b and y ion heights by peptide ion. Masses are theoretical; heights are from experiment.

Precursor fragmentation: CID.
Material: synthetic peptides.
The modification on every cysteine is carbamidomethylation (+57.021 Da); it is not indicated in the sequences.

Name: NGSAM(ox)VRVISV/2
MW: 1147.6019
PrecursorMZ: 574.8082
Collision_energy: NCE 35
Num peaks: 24
172.072 1 b2
205.118 47 y2
259.104 6 b3
287.190 2 y5++
318.202 6 y3
330.141 5 b4
366.677 2 b7++
410.241 4 y7++
416.211 27 b8++
417.271 3 y4
472.753 38 b9++
477.176 7 b5
489.276 5 y9++
516.269 100 b10++
517.787 10 y10++
672.440 11 y6
732.346 8 b7
819.476 13 y7
831.414 26 b8
890.513 13 y8
944.498 81 b9
977.545 2 y9
1031.530 2 b10
1034.566 1 y10

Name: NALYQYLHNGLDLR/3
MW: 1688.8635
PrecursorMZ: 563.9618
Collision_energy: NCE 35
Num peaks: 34
175.119 1 y1
186.087 5 b2
202.119 1 y3++
258.661 1 y4++
287.171 1 y5++
288.203 12 y2
299.171 15 b3
344.193 1 y6++
403.230 3 y3
412.722 6 y7++
462.235 4 b4
469.264 8 y8++
502.253 4 b8++
516.314 1 y4
550.796 8 y9++
559.275 1 b9++
573.336 1 y5
587.786 1 b10++
590.293 1 b5
614.825 18 y10++
644.328 2 b11++
687.378 4 y6
696.357 67 y11++
701.841 7 b12++
752.899 100 y12++
753.357 100 b6
758.383 2 b13++
788.418 3 y13++
824.437 1 y7
866.441 2 b7
937.521 1 y8
1003.500 1 b8
1117.542 1 b9
1174.564 1 b10

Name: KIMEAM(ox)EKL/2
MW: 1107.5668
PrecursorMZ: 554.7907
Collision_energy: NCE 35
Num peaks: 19
242.186 9 b2
260.197 8 y2
304.160 1 y5++
360.675 1 b6++
373.227 11 b3
389.239 5 y3
425.196 1 b7++
434.201 1 y7++
489.243 12 b8++
502.269 14 b4
536.275 13 y4
573.307 9 b5
607.312 24 y5
720.342 17 b6
736.355 27 y6
849.384 50 b7
867.395 100 y7
977.479 8 b8
980.479 57 y8

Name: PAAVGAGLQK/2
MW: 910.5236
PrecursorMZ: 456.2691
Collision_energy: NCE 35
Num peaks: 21
147.113 2 y1
169.097 29 b2
240.134 41 b3
275.171 2 y2
287.171 1 y6++
336.706 1 y7++
339.203 29 b4
372.224 1 y8++
388.255 1 y3
396.224 5 b5
407.743 1 y9++
445.277 11 y4
467.261 4 b6
516.314 10 y5
524.283 2 b7
573.336 100 y6
637.367 3 b8
672.404 40 y7
743.441 88 y8
765.425 7 b9
814.478 25 y9

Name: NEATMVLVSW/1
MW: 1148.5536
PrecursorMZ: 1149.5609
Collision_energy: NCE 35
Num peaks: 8
416.178 1 b4
547.218 3 b5
646.286 25 b6
734.391 2 y6
759.371 56 b7
835.438 6 y7
858.439 100 b8
945.471 77 b9

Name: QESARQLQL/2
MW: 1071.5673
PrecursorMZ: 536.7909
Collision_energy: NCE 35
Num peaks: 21
258.108 8 b2
260.160 21 y2
286.643 1 b5++
329.206 1 y5++
345.140 2 b3
350.672 1 b6++
373.245 5 y3
407.214 11 b7++
408.240 7 y7++
416.178 7 b4
471.244 100 b8++
472.762 3 y8++
501.303 4 y4
572.279 4 b5
657.404 7 y5
700.337 3 b6
728.441 4 y6
813.421 21 b7
815.473 22 y7
941.480 1 b8
944.516 1 y8

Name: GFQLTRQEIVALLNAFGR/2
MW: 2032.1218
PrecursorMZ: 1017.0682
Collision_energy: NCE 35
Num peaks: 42
333.156 7 b3
379.209 4 y3
446.240 6 b4
450.246 9 y4
480.785 2 y9++
537.291 5 b9++
537.327 5 y10++
547.287 14 b5
564.289 21 y5
622.343 16 b11++
665.878 2 y12++
677.373 24 y6
678.885 8 b12++
703.389 22 b6
735.427 9 b13++
743.928 8 y13++
790.457 35 y7
792.449 2 b14++
794.452 4 y14++
827.967 14 b15++
831.447 9 b7
861.494 52 y8
901.502 5 b16++
915.023 6 y16++
960.490 100 b8
960.562 100 y9
988.557 6 y17++
1073.574 97 b9
1073.647 97 y10
1172.642 41 b10
1202.689 28 y11
1243.679 31 b11
1330.748 53 y12
1356.763 32 b12
1469.848 41 b13
1486.849 7 y13
1583.890 13 b14
1587.897 2 y14
1654.927 10 b15
1700.981 1 y15
1801.996 3 b16
1859.017 11 b17

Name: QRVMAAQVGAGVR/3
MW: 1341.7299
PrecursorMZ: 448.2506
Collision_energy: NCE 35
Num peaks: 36
143.087 5 b2++
166.108 1 y3++
175.119 8 y1
230.137 2 y5++
258.142 2 b4++
274.187 3 y2
279.672 14 y6++
285.167 1 b2
293.660 4 b5++
329.179 11 b6++
331.209 19 y3
343.701 9 y7++
379.219 9 y8++
384.235 14 b3
393.208 58 b7++
402.246 20 y4
414.738 5 y9++
442.742 31 b8++
459.267 100 y5
471.253 30 b9++
480.258 2 y10++
506.771 33 b10++
515.276 5 b4
535.282 6 b11++
558.336 34 y6
584.816 3 b12++
586.313 8 b5
607.843 4 y12++
657.350 9 b6
686.394 5 y7
757.432 1 y8
785.409 18 b7
828.469 1 y9
884.477 1 b8
941.499 1 b9
1012.536 1 b10

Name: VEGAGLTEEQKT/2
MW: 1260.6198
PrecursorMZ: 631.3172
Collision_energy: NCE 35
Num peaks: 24
229.118 26 b2
248.160 14 y2
286.140 17 b3
357.177 14 b4
368.180 6 y6++
376.219 11 y3
414.198 4 b5
453.232 1 y8++
505.262 15 y4
517.262 24 y10++
527.282 45 b6
571.788 10 b11++
581.783 21 y11++
634.304 1 y5
735.352 79 y6
757.373 13 b8
848.436 16 y7
886.415 15 b9
905.457 67 y8
976.495 9 y9
1014.474 48 b10
1033.516 100 y10
1142.569 3 b11
1162.559 3 y11

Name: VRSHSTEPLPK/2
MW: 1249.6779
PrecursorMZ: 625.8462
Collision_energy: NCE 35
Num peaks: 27
244.166 16 y2
256.177 2 b2
284.154 7 b5++
292.176 3 y5++
342.700 4 y6++
343.209 9 b3
357.250 4 y3
386.216 2 y7++
399.199 27 b7++
447.725 7 b8++
454.302 5 y4
480.268 98 b4
498.261 100 y9++
504.267 81 b9++
567.300 7 b5
576.312 6 y10++
583.345 12 y5
668.347 8 b6
684.393 2 y6
771.425 81 y7
797.390 1 b7
894.443 6 b8
908.484 1 y8
995.516 1 y9
1007.527 87 b9
1104.580 13 b10
1151.617 1 y10

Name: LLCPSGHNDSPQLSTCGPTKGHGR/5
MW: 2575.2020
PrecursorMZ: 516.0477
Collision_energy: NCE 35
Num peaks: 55
175.119 2 y1
185.103 1 y3++
185.443 1 y5+++
219.126 2 y6+++
227.175 10 b2
232.140 1 y2
251.477 2 y7+++
270.484 1 y8+++
277.662 1 y5++
323.828 3 y9+++
328.185 1 y6++
357.510 2 y10+++
369.199 5 y3
383.189 3 b7++
386.521 5 y11+++
387.206 13 b3
405.222 6 y8++
424.216 7 y12+++
426.221 2 y4
440.211 1 b8++
466.902 11 y13+++
484.259 11 b4
485.238 15 y9++
499.253 19 y14+++
528.263 1 y15+++
535.762 23 y10++
541.240 14 b10++
554.316 2 y5
566.606 1 y16+++
579.278 100 y11++
589.767 6 b11++
635.820 54 y12++
650.306 1 y18+++
655.363 5 y6
669.313 1 y19+++
698.324 2 y20+++
699.849 8 y13++
710.338 4 b13++
717.670 1 b20+++
748.375 2 y14++
752.416 1 y7
765.371 1 b7
782.364 1 b22+++
784.019 1 y22+++
791.891 1 y15++
801.371 1 b23+++
804.378 4 b15++
809.438 1 y8
821.713 2 y23+++
884.393 3 b16++
1081.473 1 b10
1095.509 1 y21++
1175.524 1 y22++
1270.632 1 y12
1306.584 1 b12

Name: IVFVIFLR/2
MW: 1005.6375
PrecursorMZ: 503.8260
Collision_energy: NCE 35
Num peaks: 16
175.119 7 y1
213.160 20 b2
288.203 8 y2
324.216 7 y5++
360.228 21 b3
397.750 6 y6++
435.271 18 y3
447.284 55 y7++
459.297 25 b4
548.355 22 y4
572.381 14 b5
647.424 11 y5
719.449 5 b6
794.492 100 y6
832.533 6 b7
893.561 2 y7

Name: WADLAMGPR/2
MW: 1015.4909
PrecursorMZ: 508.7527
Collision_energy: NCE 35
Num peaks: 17
175.119 2 y1
258.124 30 b2
266.139 1 y5++
272.172 5 y2
329.193 38 y3
373.151 15 b3
380.195 1 y7++
460.234 36 y4
486.235 23 b4
531.271 41 y5
557.272 24 b5
644.355 17 y6
688.312 24 b6
745.334 3 b7
759.382 100 y7
830.419 14 y8
842.387 1 b8

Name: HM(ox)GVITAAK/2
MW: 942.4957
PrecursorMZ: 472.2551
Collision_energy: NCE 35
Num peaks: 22
147.113 6 y1
218.150 8 y2
221.099 22 b4++
252.163 1 y5++
285.102 34 b2
289.187 3 y3
301.697 1 y6++
328.165 1 b6++
330.208 1 y7++
342.123 1 b3
363.684 4 b7++
390.235 8 y4
399.202 3 b8++
403.726 9 y8++
503.319 15 y5
554.276 6 b5
602.387 5 y6
655.323 4 b6
659.409 100 y7
726.360 19 b7
797.397 31 b8
806.444 66 y8